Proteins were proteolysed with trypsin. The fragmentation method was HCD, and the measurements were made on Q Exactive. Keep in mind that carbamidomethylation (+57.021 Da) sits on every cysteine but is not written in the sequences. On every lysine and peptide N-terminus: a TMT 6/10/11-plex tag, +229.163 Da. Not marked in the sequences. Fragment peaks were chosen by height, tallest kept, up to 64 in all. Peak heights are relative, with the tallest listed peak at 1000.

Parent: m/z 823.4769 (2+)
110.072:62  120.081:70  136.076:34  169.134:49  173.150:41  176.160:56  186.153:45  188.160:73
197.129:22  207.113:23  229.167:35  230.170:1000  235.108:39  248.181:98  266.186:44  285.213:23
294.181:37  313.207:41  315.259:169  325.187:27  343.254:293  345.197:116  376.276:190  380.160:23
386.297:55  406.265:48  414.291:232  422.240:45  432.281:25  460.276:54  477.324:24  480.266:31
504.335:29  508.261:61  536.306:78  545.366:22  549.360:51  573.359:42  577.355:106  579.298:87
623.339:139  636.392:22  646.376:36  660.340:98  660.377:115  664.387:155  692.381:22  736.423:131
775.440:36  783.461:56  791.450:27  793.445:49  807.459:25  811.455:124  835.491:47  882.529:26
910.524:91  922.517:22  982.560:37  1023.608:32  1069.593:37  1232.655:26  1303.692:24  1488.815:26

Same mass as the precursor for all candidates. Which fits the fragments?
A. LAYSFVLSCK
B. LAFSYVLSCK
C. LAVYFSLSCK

A, that is, LAYSFVLSCK. Matched b and y ion counts: 16 for A, 12 for B and 10 for C.

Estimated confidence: 99%
Fragment assignments: 120.081 -> F immonium | 136.076 -> Y immonium | 207.113 -> int. AY-CO | 230.170 -> cleaved tag | 235.108 -> int. AY | 315.259 -> a1 | 343.254 -> b1 | 376.276 -> y1 | 386.297 -> a2 | 414.291 -> b2 | 536.306 -> y2 | 549.360 -> a3 | 577.355 -> b3 | 623.339 -> y3 | 636.392 -> a4 | 646.376 -> b4-H2O | 664.387 -> b4 | 736.423 -> y4 | 783.461 -> a5 | 793.445 -> b5-H2O | 811.455 -> b5 | 835.491 -> y5 | 882.529 -> a6 | 910.524 -> b6 | 982.560 -> y6 | 1023.608 -> b7 | 1069.593 -> y7 | 1232.655 -> y8 | 1303.692 -> y9